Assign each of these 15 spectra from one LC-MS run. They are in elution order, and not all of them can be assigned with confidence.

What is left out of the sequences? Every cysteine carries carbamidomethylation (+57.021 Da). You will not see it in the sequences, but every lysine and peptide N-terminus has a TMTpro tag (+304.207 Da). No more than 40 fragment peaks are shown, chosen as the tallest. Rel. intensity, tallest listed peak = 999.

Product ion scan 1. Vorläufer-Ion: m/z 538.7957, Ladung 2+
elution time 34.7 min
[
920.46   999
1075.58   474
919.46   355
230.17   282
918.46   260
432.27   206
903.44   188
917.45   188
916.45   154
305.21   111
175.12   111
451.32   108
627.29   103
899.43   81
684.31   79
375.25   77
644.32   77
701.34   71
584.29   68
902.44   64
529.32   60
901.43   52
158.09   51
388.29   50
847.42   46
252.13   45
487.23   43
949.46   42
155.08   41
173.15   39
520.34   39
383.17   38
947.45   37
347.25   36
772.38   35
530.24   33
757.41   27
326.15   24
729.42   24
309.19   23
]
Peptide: AGPPMGSR
Certainty: 0.90
PTMs: only the fixed ones
Share of listed intensity explained: 13%
Residues whose order the peaks leave open: P3-S7
Fragment assignments: y1-NH3+ 158.09; y1+ 175.12; intact tag 305.21; y5-NH3+ 530.24; y6-NH3+ 627.29; y6+ 644.32; y7-NH3+ 684.31; y7+ 701.34

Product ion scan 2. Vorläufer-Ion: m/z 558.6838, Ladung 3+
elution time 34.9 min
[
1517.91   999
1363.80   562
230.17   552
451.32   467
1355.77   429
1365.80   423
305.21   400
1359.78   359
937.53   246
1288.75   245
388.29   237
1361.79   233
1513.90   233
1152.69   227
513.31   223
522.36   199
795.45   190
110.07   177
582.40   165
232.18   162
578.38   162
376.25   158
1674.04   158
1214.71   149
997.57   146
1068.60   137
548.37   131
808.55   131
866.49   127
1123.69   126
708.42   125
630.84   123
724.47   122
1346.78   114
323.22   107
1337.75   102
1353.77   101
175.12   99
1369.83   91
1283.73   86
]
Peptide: KAASGEAK
Certainty: 0.90
PTMs: only the fixed ones
Share of listed intensity explained: 25%
Residues whose order the peaks leave open: G5-E6
Fragment assignments: intact tag 305.21; y1+ 451.32; y2+ 522.36; y4+ 708.42; y5+ 795.45; b2+ 808.55; y6+ 866.49; y7+ 937.53; b6+ 1152.69; precursor+ 1674.04

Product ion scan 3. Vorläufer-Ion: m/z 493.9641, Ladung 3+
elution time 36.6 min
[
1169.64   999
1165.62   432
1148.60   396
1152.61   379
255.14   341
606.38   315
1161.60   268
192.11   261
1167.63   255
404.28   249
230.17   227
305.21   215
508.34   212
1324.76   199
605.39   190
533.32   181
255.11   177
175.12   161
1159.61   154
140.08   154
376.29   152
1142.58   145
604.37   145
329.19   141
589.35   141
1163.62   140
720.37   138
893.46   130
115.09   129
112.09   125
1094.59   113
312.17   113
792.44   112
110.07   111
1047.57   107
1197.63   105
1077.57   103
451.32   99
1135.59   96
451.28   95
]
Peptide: VEADRPGK
Certainty: 0.90
PTMs: only the fixed ones
Share of listed intensity explained: 19%
Residues whose order the peaks leave open: D4-R5
Fragment assignments: imm R-NH3 112.09; intact tag 305.21; a1+ 376.29; b1+ 404.28; y1+ 451.32; y2+ 508.34; b2+ 533.32; b3+ 604.37; y3+ 605.39

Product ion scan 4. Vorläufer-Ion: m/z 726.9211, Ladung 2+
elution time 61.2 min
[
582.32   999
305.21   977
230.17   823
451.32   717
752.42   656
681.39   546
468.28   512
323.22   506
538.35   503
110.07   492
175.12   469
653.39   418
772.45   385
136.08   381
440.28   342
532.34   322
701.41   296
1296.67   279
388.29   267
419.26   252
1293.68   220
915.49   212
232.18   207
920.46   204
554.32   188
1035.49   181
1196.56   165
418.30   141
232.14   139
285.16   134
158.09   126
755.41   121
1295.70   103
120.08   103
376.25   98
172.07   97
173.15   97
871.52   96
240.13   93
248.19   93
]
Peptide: YNVAYSK
Certainty: 0.99
PTMs: only the fixed ones
Share of listed intensity explained: 57%
From protein: Poly(ADP-ribose) glycohydrolase (Parg, O88622)
Protein positions: 553-559
Residues whose order the peaks leave open: none
Fragment assignments: imm Y 136.08; int(NVA) 285.16; intact tag 305.21; a1+ 440.28; y1+ 451.32; b1+ 468.28; y2+ 538.35; a2+ 554.32; b2+ 582.32; a3+ 653.39; b3+ 681.39; y3+ 701.41; b4+ 752.42; y4+ 772.45; y5+ 871.52; b5+ 915.49

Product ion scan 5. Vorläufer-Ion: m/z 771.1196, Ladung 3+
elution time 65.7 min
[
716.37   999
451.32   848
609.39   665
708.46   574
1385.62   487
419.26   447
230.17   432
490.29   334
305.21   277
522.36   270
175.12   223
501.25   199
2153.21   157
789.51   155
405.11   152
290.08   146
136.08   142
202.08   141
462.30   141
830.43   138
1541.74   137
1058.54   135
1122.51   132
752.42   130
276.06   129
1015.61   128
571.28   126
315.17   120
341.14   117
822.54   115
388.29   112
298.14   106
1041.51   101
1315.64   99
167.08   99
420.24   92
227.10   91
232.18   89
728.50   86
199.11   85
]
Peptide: NAPENLDEQIKK
Certainty: 0.99
PTMs: only the fixed ones
Share of listed intensity explained: 30%
From protein: Complex I assembly factor ACAD9, mitochondrial (Acad9, Q8JZN5)
Protein positions: 593-604
Residues whose order the peaks leave open: P3-N5, L6-D7, E8-Q9, I10-K11
Fragment assignments: int(APE) 298.14; intact tag 305.21; int(PEN) 341.14; b1+ 419.26; y1+ 451.32; a2+ 462.30; b2+ 490.29; b5+ 830.43; b7-NH3+ 1041.51; b7+ 1058.54; b9+ 1315.64

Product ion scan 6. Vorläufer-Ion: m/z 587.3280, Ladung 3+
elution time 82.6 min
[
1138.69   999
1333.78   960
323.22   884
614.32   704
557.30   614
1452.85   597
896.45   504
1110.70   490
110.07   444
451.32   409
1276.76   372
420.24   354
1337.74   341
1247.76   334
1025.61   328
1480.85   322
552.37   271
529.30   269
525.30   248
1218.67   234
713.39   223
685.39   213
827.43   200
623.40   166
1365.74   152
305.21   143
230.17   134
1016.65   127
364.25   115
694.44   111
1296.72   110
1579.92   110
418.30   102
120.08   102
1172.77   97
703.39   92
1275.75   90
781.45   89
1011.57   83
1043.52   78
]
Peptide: GYPLEDATHIALR
Certainty: 0.55
Alternatives: GTTASSSGDALGK (0.05)
Fragment assignments (best match): imm H 110.07; intact tag 305.21; b2+ 525.30; y11-NH3+ 1218.67

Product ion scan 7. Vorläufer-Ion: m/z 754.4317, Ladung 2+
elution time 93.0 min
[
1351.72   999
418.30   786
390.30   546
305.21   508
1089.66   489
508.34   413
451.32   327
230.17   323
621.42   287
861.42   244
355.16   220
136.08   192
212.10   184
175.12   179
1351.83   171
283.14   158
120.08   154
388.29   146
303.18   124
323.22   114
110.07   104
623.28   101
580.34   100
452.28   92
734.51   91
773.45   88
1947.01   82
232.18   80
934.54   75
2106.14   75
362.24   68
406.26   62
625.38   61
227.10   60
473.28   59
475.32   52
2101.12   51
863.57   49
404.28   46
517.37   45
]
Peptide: GLFGLNEGQLR
Certainty: 0.90
PTMs: only the fixed ones
Share of listed intensity explained: 13%
From protein: Zinc finger CCCH-type antiviral protein 1-like (Zc3hav1l, Q8BFR1)
Protein positions: 148-158
Residues whose order the peaks leave open: F3-E7, G8-L10
Fragment assignments: imm F 120.08; y1+ 175.12; intact tag 305.21; b1+ 362.24; y4+ 473.28; b2+ 475.32

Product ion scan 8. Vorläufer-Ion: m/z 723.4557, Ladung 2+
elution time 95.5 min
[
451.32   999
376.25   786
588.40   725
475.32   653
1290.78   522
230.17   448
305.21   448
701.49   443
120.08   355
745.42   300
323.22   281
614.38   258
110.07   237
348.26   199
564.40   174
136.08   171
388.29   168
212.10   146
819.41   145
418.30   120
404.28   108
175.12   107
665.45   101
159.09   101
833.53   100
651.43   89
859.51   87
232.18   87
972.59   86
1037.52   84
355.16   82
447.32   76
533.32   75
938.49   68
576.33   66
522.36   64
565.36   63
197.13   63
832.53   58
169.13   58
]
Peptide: AVLIMYK
Certainty: 0.99
PTMs: only the fixed ones
Share of listed intensity explained: 56%
From protein: AP-3 complex subunit delta-1 (Ap3d1, O54774)
Protein positions: 166-172
Residues whose order the peaks leave open: none
Fragment assignments: imm Y 136.08; intact tag 305.21; a1+ 348.26; b1+ 376.25; a2+ 447.32; y1+ 451.32; b2+ 475.32; b3+ 588.40; y2+ 614.38; b4+ 701.49; y3+ 745.42; b5+ 832.53

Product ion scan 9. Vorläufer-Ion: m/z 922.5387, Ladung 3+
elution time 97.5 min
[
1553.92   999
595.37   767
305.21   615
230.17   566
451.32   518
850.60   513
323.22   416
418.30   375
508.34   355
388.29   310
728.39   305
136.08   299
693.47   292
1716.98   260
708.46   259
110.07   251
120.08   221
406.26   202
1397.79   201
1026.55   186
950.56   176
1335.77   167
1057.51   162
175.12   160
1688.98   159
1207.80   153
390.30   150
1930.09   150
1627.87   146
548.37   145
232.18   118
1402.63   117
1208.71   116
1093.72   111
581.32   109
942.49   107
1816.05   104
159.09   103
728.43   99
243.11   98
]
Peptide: LKPFLGSSDYVNQISGK
Certainty: 0.99
PTMs: only the fixed ones
Share of listed intensity explained: 58%
From protein: Oxysterol-binding protein-related protein 8 (Osbpl8, B9EJ86)
Protein positions: 608-624
Residues whose order the peaks leave open: P3-L5, G6-D9
Fragment assignments: imm F 120.08; imm Y 136.08; int(NQ) 243.11; intact tag 305.21; a1+ 390.30; b1+ 418.30; y1+ 451.32; y2+ 508.34; y3+ 595.37; y4+ 708.46; b2+ 850.60; y6+ 950.56; b5+ 1207.80; b9+ 1553.92; a10+ 1688.98; b10+ 1716.98; b11+ 1816.05; b12+ 1930.09

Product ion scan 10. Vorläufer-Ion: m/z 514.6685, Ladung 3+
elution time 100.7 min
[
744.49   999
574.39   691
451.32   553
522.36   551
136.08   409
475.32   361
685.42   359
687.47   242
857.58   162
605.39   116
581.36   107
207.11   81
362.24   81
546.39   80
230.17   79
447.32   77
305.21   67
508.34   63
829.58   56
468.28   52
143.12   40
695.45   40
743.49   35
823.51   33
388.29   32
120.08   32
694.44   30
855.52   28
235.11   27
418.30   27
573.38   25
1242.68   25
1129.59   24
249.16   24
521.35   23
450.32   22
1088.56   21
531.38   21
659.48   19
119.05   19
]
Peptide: GLVLGIYAK
Certainty: 0.99
PTMs: only the fixed ones
Share of listed intensity explained: 85%
From protein: Cytosol aminopeptidase (Lap3, Q9CPY7)
Protein positions: 35-43
Residues whose order the peaks leave open: none
Fragment assignments: imm Y 136.08; int(YA-CO) 207.11; int(YA) 235.11; intact tag 305.21; b1+ 362.24; a2+ 447.32; y1+ 451.32; b2+ 475.32; y2+ 522.36; a3+ 546.39; b3+ 574.39; a4+ 659.48; y3+ 685.42; b4+ 687.47; b5+ 744.49; a6+ 829.58; y5+ 855.52; b6+ 857.58

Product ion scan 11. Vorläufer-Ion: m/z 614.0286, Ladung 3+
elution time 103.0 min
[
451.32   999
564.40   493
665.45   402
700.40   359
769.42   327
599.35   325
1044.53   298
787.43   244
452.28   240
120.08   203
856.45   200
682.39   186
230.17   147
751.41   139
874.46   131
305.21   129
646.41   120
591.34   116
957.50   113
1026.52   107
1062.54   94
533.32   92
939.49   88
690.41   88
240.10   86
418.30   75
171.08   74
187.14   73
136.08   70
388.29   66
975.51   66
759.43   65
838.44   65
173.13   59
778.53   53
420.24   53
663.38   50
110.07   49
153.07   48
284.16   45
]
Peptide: FFTSSTSLTLK
Certainty: 0.99
PTMs: only the fixed ones
Share of listed intensity explained: 74%
Residues whose order the peaks leave open: none
Fragment assignments: imm F 120.08; intact tag 305.21; y1+ 451.32; b1+ 452.28; y2+ 564.40; b2+ 599.35; y3+ 665.45; b3-H2O+ 682.39; b3+ 700.40; a4+ 759.43; b4-H2O+ 769.42; y4+ 778.53; b4+ 787.43; b5-H2O+ 856.45; b5+ 874.46; b6-H2O+ 957.50; b6+ 975.51; b7-H2O+ 1044.53; b7+ 1062.54

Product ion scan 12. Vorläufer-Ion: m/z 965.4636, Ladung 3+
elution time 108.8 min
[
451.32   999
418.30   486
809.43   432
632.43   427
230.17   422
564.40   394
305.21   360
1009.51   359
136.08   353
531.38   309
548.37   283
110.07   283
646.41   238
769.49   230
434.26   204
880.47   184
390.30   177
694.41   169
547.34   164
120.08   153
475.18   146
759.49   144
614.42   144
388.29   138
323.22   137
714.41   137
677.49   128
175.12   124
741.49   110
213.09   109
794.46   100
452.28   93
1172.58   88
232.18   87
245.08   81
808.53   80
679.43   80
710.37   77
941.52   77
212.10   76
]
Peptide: ELFDAEYDEGESTYFDDLK
Certainty: 0.99
PTMs: only the fixed ones
Share of listed intensity explained: 48%
From protein: MKIAA0187 protein (Bms1, Q6ZQH0)
Protein positions: 841-859
Residues whose order the peaks leave open: D8-Y14
Fragment assignments: imm F 120.08; imm Y 136.08; int(DE) 245.08; intact tag 305.21; b1+ 434.26; y1+ 451.32; b2+ 547.34; y2+ 564.40; y3+ 679.43; b3+ 694.41; y4+ 794.46; b4+ 809.43; b5+ 880.47; y5+ 941.52; b6+ 1009.51; b7+ 1172.58

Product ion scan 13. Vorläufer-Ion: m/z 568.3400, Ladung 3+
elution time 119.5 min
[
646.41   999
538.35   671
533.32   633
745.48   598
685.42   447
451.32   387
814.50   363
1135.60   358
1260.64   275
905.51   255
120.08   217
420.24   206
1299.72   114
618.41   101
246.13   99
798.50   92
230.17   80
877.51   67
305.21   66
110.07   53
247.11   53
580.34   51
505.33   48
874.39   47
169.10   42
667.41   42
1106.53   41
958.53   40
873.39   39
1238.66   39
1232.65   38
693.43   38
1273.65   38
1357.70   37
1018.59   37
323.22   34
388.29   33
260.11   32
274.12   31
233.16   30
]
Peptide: DLIVCLFSK
Certainty: 0.99
PTMs: only the fixed ones
Share of listed intensity explained: 74%
From protein: Unconventional myosin-Id (Myo1d, Q5SYD0)
Protein positions: 926-934
Residues whose order the peaks leave open: none
Fragment assignments: imm F 120.08; int(CL-CO) 246.13; int(VC) 260.11; int(CL) 274.12; intact tag 305.21; b1+ 420.24; y1+ 451.32; a2+ 505.33; b2+ 533.32; y2+ 538.35; a3+ 618.41; b3+ 646.41; y3-H2O+ 667.41; y3+ 685.42; b4+ 745.48; y4+ 798.50; a5+ 877.51; b5+ 905.51; y5+ 958.53; b6+ 1018.59

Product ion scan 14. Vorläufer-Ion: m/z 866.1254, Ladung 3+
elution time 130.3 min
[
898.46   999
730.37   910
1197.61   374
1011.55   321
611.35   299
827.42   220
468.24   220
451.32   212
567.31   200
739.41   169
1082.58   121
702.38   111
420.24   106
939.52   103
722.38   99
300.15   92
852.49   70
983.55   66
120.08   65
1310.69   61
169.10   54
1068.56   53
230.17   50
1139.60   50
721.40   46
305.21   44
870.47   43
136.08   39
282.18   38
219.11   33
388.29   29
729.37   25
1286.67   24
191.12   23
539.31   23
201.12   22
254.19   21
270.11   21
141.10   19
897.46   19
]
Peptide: DFYPAIADLFAESLQCK
Certainty: 0.99
PTMs: only the fixed ones
Share of listed intensity explained: 97%
From protein: Endoplasmic reticulum protein SC65 (P3h4, Q8K2B0)
Protein positions: 262-278
Residues whose order the peaks leave open: none
Fragment assignments: imm F 120.08; imm Y 136.08; int(PA-CO) 141.10; int(PA) 169.10; int(FA-CO) 191.12; int(SL) 201.12; int(FA) 219.11; int(PAI) 282.18; int(IAD) 300.15; intact tag 305.21; b1+ 420.24; y1+ 451.32; int(PAIAD) 468.24; a2+ 539.31; b2+ 567.31; y2+ 611.35; a3+ 702.38; y3-H2O+ 721.40; y3-NH3+ 722.38; b3+ 730.37; y3+ 739.41; b4+ 827.42; y4+ 852.49; a5+ 870.47; b5+ 898.46; y5+ 939.52; a6+ 983.55; b6+ 1011.55; y6+ 1068.56; b7+ 1082.58; y7+ 1139.60; b8+ 1197.61; y8+ 1286.67; b9+ 1310.69

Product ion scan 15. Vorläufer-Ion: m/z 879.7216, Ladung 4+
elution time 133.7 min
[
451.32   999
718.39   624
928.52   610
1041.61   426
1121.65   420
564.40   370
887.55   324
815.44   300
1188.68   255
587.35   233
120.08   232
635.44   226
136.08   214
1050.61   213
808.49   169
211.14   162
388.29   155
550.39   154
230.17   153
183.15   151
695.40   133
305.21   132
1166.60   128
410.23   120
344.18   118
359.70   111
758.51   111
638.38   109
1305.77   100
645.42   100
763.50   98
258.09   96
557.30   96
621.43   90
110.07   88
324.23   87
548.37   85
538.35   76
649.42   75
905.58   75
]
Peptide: GPQMPLIFLYVVDTCIEDEDLQALK
Certainty: 0.90
PTMs: only the fixed ones
Share of listed intensity explained: 61%
From protein: Protein transport protein Sec23A (Sec23a, Q01405)
Protein positions: 124-148
Residues whose order the peaks leave open: G1-Q3, L9-L21
Fragment assignments: imm F 120.08; imm Y 136.08; int(PL-CO) 183.15; int(PL) 211.14; intact tag 305.21; int(PLI) 324.23; y1+ 451.32; y2+ 564.40; b3+ 587.35; y3+ 635.44; b4+ 718.39; y4+ 763.50; b5+ 815.44; b6+ 928.52; b7+ 1041.61; b8+ 1188.68

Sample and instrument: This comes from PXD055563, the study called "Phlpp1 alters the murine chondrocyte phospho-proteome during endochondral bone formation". The sample was obtained from Mus musculus. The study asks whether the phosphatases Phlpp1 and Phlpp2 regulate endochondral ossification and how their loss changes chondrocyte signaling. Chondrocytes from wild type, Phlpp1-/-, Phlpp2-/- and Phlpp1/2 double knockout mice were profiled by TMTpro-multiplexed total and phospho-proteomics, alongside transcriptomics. Conditions of this sample: material: chondrocytes; extract: total protein (unenriched); fraction: 01. Proteins were subjected to digestion with trypsin. MS/MS acquired on Orbitrap Fusion Lumos.